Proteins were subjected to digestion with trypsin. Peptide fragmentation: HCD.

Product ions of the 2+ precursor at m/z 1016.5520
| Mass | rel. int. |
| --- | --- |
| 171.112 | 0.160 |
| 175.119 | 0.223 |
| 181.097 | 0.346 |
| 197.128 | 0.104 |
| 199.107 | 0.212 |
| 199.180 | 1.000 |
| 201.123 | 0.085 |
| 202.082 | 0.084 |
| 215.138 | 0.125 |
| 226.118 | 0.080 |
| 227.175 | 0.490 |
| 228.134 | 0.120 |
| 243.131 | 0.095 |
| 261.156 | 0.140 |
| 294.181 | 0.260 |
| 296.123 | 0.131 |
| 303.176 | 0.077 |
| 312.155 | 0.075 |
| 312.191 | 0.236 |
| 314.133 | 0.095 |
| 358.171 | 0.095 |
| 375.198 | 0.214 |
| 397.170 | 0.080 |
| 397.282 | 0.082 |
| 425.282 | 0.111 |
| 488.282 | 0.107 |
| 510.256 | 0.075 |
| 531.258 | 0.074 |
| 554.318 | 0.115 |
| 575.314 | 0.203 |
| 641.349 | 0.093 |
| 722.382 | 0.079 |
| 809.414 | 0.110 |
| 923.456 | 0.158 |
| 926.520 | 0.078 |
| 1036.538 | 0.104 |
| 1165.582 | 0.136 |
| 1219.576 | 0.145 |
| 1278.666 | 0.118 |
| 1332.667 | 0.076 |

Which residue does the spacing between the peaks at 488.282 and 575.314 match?
The residue matching the gap of 87.032 is serine (S), residue mass 87.032.

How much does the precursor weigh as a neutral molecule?
2031.089 Da, from (m/z − 1.00728) × 2.

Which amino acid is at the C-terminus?
K = lysine.

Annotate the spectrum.
171.112 internal PT-CO; 181.097 internal PT-H2O; 197.128 internal IT-H2O; 199.107 internal PT; 199.180 a2; 201.123 internal SL; 202.082 internal NS; 215.138 internal IT; 227.175 b2; 228.134 internal IN; 243.131 internal LE; 261.156 y2; 294.181 internal PTL-H2O; 296.123 internal TDP-H2O; 312.191 internal PTL; 314.133 internal TDP; 358.171 y3-NH3; 375.198 y3; 488.282 y4; 510.256 y9-NH3++; 554.318 internal PTLLE; 575.314 y5; 641.349 b6; 722.382 y6; 809.414 y7; 923.456 y8; 1036.538 y9; 1165.582 y10; 1278.666 y11

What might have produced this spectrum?
IITDPTLLEINSFSLNNK
Confidence: 0.99